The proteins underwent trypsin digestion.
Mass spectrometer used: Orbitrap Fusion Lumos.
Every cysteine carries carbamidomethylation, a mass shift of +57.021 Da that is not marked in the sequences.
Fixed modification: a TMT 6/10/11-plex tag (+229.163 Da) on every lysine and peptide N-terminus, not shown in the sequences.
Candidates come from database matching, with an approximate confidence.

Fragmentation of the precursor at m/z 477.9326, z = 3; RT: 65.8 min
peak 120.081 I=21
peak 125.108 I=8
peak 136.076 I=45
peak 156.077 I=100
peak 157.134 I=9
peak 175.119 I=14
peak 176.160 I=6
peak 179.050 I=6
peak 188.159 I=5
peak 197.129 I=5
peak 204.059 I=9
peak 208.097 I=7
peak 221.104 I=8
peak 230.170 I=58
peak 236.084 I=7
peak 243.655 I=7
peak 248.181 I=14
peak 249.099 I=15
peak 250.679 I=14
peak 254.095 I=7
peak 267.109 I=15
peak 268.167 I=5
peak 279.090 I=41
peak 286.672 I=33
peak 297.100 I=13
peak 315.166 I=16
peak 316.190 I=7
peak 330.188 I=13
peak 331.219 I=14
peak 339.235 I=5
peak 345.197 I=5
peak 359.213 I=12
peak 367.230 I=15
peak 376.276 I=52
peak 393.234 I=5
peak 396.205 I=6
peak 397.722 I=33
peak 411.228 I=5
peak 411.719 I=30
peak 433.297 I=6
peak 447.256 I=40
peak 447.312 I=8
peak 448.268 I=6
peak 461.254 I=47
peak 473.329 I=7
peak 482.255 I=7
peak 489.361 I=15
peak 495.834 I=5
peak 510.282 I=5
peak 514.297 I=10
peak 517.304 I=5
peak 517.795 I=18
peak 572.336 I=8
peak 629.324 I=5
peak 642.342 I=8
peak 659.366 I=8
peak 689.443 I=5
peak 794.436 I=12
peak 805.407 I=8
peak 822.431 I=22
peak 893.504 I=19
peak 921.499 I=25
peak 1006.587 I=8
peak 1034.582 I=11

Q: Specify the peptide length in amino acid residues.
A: Peptide length = 10 residues.

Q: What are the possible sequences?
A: RADSYVLLEH (0.98)

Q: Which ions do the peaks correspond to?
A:
y1 156.077
whole tag 230.170
b6 2+ 461.254
immonium Y 136.076
b3 2+ 286.672
b5 2+ 411.719
b6 921.499
b5 822.431
a6 893.504
b7 2+ 517.795
y2-H2O 267.109
b4 2+ 330.188
a5 794.436
b7 1034.582
b4 659.366
b5-NH3 805.407
b4-NH3 642.342
a7 1006.587
b3 572.336

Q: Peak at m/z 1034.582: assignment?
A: m/z 1034.582 corresponds to b7, i.e. the first 7 residues (RADSYVL), charge 1+.

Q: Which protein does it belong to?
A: Anaphase-promoting complex subunit 5 (Anapc5, Q8BTZ4), residues 339 to 348.

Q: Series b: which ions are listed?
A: b3, b4, b5, b6 and b7.

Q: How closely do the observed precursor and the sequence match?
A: That is an error of +2.7 ppm, since the calculated m/z is 477.9313.